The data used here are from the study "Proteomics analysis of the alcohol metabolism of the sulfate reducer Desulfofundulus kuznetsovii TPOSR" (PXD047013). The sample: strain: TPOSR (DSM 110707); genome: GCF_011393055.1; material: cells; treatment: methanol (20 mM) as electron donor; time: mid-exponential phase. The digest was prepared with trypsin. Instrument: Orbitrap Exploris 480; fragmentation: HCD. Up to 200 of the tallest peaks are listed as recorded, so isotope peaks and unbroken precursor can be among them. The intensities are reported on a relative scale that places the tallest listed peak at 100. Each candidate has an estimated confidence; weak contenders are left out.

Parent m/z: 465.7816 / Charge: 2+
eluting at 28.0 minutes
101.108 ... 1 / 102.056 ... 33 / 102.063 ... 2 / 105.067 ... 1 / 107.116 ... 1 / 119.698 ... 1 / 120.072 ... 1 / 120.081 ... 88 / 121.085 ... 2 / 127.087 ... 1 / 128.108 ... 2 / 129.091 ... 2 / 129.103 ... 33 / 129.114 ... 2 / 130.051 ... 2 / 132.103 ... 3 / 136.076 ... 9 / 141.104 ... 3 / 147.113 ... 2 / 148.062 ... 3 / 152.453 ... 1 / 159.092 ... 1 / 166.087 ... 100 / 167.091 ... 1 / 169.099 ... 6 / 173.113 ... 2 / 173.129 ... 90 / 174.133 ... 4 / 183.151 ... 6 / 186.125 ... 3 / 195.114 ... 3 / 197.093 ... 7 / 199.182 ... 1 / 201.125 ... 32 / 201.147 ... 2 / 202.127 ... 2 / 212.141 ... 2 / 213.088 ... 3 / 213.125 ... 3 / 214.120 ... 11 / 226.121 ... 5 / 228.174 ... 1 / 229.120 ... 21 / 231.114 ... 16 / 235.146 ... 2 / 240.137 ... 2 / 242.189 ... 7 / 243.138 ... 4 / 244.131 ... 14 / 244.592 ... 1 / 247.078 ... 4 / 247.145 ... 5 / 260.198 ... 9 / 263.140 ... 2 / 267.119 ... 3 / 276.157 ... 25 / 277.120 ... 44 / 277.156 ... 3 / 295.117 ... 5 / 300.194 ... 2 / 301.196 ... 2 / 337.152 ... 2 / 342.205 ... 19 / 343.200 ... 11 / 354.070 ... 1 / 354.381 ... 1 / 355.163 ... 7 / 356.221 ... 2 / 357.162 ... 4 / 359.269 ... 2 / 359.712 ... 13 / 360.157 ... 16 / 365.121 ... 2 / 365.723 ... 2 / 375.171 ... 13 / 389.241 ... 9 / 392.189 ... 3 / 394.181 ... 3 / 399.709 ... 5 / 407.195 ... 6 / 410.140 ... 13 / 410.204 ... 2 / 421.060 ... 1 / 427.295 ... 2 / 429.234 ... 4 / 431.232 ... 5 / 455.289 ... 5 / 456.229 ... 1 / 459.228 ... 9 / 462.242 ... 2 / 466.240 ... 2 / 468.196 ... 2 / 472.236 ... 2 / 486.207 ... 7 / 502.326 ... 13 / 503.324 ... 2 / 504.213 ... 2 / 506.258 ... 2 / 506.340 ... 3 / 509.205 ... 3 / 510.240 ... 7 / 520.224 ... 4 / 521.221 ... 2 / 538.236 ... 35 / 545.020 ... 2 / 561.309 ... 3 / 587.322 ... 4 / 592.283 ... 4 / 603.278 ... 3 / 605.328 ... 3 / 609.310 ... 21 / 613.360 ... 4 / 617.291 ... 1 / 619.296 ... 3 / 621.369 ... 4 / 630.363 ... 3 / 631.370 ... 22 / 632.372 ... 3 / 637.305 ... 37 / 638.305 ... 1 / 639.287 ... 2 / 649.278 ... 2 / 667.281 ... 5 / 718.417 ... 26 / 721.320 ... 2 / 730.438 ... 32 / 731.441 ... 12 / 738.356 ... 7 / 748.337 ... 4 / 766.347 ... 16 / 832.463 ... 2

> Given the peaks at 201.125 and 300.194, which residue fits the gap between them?
The residue matching the gap of 99.069 is valine (V), residue mass 99.068.

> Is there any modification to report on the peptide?
Modifications to report: none.

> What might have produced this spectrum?
1) SIVELIKE	99%

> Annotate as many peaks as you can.
| m/z | ion |
|---|---|
| 101.108 | imm(K) |
| 102.056 | imm(E) |
| 130.051 | y1-H2O |
| 148.062 | y1 |
| 173.129 | a2 |
| 174.133 | a2 13C |
| 201.125 | b2 |
| 202.127 | b2 13C |
| 276.157 | y2 |
| 300.194 | b3 |
| 342.205 | int. IVE |
| 356.221 | int. ELI |
| 365.723 | y6^2 |
| 389.241 | y3 |
| 429.234 | b4 |
| 455.289 | int. IVEL |
| 502.326 | y4 |
| 613.360 | y5-H2O |
| 631.370 | y5 |
| 632.372 | y5 13C |
| 730.438 | y6 |
| 731.441 | y6 13C |